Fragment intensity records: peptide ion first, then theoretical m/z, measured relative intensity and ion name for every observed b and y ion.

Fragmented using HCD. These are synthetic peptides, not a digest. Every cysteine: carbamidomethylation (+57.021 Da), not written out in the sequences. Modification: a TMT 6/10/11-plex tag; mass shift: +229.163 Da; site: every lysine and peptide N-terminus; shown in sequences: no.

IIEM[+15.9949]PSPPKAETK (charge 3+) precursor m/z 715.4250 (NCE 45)
```
• 343.254:100 b1
• 376.276:19 y1
• 456.338:53 b2
• 477.323:22 y2
• 517.834:3 y5(2+)
• 566.361:19 y6(2+)
• 585.381:73 b3
• 606.366:15 y3
• 614.887:43 y7(2+)
• 658.403:3 y8(2+)
• 677.403:23 y4
• 706.929:7 y9(2+)
• 732.416:6 b4
• 734.436:2 b9(2+)
• 769.954:1 b10(2+)
• 901.510:1 y12(2+)
• 1034.661:6 y5
• 1131.714:16 y6
• 1228.767:13 y7
• 1315.799:3 y8
• 1412.851:3 y9
• 1768.992:1 b12
```

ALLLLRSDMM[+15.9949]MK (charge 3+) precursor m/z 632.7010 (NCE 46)
```
• 301.207:49 b1
• 376.276:44 y1
• 414.291:69 b2
• 455.326:12 b6(2+)
• 498.842:2 b7(2+)
• 507.316:29 y2
• 527.375:100 b3
• 556.355:52 b8(2+)
• 621.876:4 b9(2+)
• 640.460:77 b4
• 753.544:21 b5
• 1111.704:3 b8
• 1520.820:11 b11
```

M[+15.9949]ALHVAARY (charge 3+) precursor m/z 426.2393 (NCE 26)
```
• 182.081:2 y1
• 290.166:2 y5(2+)
• 338.182:1 y2
• 349.696:46 b4(2+)
• 358.696:23 y6(2+)
• 377.206:6 b1
• 399.231:8 b5(2+)
• 409.219:10 y3
• 434.749:4 b6(2+)
• 448.243:25 b2
• 450.756:2 y8(2+)
• 480.257:100 y4
• 561.327:49 b3
• 579.325:99 y5
• 698.386:8 b4
• 716.384:16 y6
```

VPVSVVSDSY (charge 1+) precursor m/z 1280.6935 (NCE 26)
```
• 329.239:63 b1
• 426.291:3 b2
• 471.172:1 y4
• 525.360:24 b3
• 570.241:4 y5
• 612.392:19 b4
• 669.309:2 y6
• 711.460:50 b5
• 756.341:3 y7
• 810.529:70 b6
• 897.561:22 b7
• 952.462:100 y9
• 1012.588:90 b8
• 1099.620:31 b9
```

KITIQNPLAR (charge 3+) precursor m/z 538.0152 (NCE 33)
```
• 175.119:32 y1
• 246.156:2 y2
• 294.218:16 b1(2+)
• 350.760:17 b2(2+)
• 401.284:30 b3(2+)
• 456.293:14 y4
• 457.826:19 b4(2+)
• 521.855:36 b5(2+)
• 570.336:11 y5
• 578.876:100 b6(2+)
• 587.428:1 b1
• 627.403:9 b7(2+)
• 683.945:19 b8(2+)
• 698.394:10 y6
• 719.463:14 b9(2+)
• 811.478:7 y7
• 912.526:8 y8
• 1025.610:5 y9
• 1156.745:2 b6
```